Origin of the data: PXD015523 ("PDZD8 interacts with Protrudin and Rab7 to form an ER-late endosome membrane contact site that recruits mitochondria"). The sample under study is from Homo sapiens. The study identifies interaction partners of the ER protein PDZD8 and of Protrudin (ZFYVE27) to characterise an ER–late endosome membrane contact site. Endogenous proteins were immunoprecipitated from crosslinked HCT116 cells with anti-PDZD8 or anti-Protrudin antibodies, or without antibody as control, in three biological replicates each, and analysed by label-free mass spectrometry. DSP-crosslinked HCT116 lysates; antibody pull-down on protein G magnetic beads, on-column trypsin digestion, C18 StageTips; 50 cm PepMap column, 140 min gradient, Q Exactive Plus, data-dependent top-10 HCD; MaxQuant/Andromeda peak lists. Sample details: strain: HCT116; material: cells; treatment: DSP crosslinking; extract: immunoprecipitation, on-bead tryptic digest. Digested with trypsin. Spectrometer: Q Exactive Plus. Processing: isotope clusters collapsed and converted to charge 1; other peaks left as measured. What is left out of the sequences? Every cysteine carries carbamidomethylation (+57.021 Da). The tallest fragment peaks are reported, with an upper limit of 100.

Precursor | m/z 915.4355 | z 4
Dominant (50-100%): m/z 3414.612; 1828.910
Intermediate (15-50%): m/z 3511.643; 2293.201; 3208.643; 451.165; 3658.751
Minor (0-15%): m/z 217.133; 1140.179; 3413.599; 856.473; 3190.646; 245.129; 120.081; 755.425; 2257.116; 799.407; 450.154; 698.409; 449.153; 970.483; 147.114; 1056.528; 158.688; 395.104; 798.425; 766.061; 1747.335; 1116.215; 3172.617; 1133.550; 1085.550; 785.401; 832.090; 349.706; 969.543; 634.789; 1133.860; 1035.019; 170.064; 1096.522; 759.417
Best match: FPPMDNDSTFLHSTPERPGILSPATSEAVCQEK (60%); or anything else (40%)
Assigned peaks: 147.114: y1, 1035.019: y19++, 1085.550: y20++, 2257.116: y21, 3414.612: y31, 3511.643: y32, 245.129: b2, 1747.335: y32-H2O++, 217.133: a2, 120.081: immonium F